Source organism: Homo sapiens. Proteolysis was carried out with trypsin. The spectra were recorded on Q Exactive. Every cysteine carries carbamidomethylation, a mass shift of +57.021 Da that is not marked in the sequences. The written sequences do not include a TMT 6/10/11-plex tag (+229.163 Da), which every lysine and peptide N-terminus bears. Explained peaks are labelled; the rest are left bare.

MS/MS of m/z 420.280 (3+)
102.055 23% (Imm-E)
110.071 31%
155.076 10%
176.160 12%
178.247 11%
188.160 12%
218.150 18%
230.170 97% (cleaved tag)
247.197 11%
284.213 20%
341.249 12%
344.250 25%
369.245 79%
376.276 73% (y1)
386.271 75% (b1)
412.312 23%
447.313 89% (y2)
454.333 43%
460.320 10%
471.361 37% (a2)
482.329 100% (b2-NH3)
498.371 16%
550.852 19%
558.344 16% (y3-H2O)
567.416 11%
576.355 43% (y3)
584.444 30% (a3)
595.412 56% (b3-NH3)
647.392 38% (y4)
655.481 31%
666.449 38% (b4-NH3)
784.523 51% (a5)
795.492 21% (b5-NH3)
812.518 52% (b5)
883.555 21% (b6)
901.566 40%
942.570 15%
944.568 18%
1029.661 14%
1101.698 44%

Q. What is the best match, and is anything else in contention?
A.
1. RLIAEAK (secure)

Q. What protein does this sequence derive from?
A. Periodic tryptophan protein 1 homolog (PWP1, Q13610), residues 34 to 40.

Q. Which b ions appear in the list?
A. b1, b5 and b6.